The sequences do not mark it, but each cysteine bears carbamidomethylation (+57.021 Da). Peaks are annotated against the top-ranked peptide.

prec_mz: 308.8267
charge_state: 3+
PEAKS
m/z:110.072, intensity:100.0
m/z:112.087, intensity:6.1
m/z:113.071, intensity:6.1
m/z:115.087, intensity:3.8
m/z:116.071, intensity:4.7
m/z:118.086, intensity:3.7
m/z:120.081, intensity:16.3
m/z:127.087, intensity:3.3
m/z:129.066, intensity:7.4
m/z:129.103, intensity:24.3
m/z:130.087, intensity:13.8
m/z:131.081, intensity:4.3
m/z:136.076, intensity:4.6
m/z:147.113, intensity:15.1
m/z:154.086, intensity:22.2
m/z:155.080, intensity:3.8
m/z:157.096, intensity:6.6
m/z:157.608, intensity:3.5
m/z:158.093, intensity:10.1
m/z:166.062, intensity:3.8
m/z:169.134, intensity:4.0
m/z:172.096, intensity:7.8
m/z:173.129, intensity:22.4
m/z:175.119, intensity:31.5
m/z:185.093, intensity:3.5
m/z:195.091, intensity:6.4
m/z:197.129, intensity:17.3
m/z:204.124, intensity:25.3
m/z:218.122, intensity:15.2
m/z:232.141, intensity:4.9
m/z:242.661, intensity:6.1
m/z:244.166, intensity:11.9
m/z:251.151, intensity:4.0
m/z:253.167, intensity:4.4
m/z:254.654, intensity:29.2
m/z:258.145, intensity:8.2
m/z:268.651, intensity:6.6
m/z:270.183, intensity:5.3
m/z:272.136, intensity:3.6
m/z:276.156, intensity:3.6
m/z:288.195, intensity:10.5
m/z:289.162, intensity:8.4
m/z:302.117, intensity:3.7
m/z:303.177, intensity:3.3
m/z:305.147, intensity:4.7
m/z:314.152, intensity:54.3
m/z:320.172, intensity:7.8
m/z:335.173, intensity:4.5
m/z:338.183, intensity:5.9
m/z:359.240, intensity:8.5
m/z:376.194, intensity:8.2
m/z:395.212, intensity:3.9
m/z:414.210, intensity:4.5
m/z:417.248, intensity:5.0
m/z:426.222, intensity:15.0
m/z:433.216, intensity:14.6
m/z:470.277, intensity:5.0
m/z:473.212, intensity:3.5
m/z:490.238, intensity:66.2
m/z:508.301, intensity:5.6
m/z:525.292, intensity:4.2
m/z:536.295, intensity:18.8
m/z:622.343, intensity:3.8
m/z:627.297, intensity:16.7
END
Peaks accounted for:
  175.119 y1
  218.122 y3(2+)
  320.172 y5(2+)
  433.216 b4
  490.238 b5
  158.093 y1-NH3
  258.145 a3
  112.087 immonium R-NH3
  120.081 immonium F
Likeliest peptide: IGDFGLM[Oxidation]R
Estimated probability: 70%
Close rivals: another sequence or form (30%)

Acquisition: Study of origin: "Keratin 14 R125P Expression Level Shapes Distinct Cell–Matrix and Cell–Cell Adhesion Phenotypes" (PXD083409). Material from Homo sapiens was analysed. Recorded for this sample: material: integrin adhesion complexes from keratinocytes; time: 72 h culture; extract: DTBP-crosslinked integrin adhesion complex isolation, in-gel trypsin digestion. Digestion of the proteins employed trypsin. The measurements were made on Q Exactive HF.